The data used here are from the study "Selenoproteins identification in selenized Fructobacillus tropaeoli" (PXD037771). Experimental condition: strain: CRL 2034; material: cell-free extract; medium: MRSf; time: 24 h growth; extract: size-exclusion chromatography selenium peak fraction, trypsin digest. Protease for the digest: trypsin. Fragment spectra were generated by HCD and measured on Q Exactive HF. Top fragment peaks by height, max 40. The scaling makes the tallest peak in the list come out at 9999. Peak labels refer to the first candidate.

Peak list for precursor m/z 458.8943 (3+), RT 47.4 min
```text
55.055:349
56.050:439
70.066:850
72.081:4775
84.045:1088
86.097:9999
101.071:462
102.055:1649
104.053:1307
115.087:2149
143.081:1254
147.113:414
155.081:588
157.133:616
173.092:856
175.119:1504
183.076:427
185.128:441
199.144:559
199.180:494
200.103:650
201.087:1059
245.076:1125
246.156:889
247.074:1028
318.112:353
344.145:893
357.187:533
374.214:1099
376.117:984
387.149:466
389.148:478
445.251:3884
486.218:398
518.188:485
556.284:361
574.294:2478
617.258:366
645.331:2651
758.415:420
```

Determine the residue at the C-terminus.
That is arginine (R).

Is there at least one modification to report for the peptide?
Modifications to report: none.

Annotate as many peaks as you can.
175.12 [y(1) +R], 246.16 [y(2) +A], 374.21 [y(3) +Q], 445.25 [y(4) +A], 574.29 [y(5) +E], 645.33 [y(6) +A], 758.42 [y(7) +L], 143.08 [b(2) +AA], 389.15 [b(4) +MD], 518.19 [b(5) +E], 617.26 [b(6) +V], 357.19 [y(3)-NH3], 556.28 [y(5)-H2O], 115.09 [a(2)], 157.13 [internal-LA-CO], 173.09 [internal-AE-CO], 183.08 [internal-AE-H2O], 185.13 [internal-LA], 200.10 [internal-AQ], 201.09 [internal-AE], 245.08 [internal-DE], 247.07 [internal-MD], 318.11 [internal-AMD], 344.15 [internal-DEV], 376.12 [internal-MDE], 72.08 [V immonium], 84.05 [E-H2O immonium], 86.10 [L/I immonium], 101.07 [Q immonium], 102.06 [E immonium], 104.05 [M immonium]

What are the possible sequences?
AAMDEVLAEAQAR
Estimated confidence: 0.99

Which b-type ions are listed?
b2, b4, b5 and b6.

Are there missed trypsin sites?
None were missed.

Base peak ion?
The peak at m/z 86.097 belongs to L/I immonium, i.e. the immonium ion of leucine or isoleucine.